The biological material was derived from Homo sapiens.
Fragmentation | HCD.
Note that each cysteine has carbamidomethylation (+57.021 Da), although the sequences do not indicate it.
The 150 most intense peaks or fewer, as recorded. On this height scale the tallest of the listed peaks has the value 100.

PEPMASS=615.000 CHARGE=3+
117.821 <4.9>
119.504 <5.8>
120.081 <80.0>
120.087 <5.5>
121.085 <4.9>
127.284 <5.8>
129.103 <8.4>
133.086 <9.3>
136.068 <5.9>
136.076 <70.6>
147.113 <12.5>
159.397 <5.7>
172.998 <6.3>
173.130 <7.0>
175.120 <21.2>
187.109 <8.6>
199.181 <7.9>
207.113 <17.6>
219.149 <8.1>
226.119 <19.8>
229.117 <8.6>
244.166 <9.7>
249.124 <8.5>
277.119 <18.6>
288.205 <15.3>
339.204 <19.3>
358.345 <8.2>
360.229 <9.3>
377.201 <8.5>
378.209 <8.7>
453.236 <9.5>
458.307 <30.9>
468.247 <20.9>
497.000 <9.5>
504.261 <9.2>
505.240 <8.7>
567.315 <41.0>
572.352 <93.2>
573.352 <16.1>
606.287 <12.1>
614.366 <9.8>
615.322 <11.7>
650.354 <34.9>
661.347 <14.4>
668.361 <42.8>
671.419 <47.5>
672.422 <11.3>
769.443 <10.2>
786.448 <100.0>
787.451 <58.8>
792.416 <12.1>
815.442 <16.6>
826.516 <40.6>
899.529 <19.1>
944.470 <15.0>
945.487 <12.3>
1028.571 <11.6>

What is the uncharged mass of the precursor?
In daltons, 1841.978, from (m/z − 1.00728) × 3.

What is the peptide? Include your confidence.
{"PQIEVTFEIDVNGILR": "fairly confident"}

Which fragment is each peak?
175.120 → y(1)
288.205 → y(2)
458.307 → y(4)
572.352 → y(5)
671.419 → y(6)
786.448 → y(7)
899.529 → y(8)
1028.571 → y(9)
226.119 → b(2)
339.204 → b(3)
468.247 → b(4)
567.315 → b(5)
668.361 → b(6)
815.442 → b(7)
944.470 → b(8)
650.354 → b(6)-H2O
229.117 → EV internal
249.124 → TF internal
277.119 → FE internal
120.081 → imm F
121.085 → imm F iso1
573.352 → y(5) iso1
672.422 → y(6) iso1
787.451 → y(7) iso1

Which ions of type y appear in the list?
y1, y2, y4, y5, y6, y7, y8 and y9.

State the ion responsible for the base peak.
Peak m/z 786.448 -> y(7): the last 7 residues (DVNGILR), charge 1+.

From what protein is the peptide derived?
Endoplasmic reticulum chaperone BiP (HSPA5, P11021), residues 495 to 510.